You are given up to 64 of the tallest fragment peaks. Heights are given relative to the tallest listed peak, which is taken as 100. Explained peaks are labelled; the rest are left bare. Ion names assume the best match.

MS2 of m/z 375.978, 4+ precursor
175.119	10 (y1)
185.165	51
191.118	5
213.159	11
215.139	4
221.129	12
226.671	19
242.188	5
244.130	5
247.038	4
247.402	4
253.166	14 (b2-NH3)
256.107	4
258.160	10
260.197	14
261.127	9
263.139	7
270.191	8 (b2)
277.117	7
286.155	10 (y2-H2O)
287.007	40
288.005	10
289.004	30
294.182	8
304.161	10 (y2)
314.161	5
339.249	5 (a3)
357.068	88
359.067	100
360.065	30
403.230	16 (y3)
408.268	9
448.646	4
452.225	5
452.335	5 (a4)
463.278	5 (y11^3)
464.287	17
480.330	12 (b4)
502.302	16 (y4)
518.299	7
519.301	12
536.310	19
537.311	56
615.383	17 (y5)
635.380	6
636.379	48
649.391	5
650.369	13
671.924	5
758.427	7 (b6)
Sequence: LRPLYDKIVVER [confident, 99%]
Modifications: none
Molecular formula: C69H117N19O18
Monoisotopic mass: 1499.8824 Da
Intensity explained: 16%
Bonds covered: 9 of 11
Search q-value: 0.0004
Source protein: Co-chaperonin GroES (groES, O67942)
Protein positions: 3-14
Organism: Aquifex aeolicus
Residues the ladder does not order: P3-L4, Y5-D6

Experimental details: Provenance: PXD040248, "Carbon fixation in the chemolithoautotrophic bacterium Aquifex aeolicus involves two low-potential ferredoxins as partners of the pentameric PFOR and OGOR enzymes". The sample analysed here came from Aquifex aeolicus. Digestion was done with trypsin. Fragmentation by HCD; spectra measured on Q Exactive.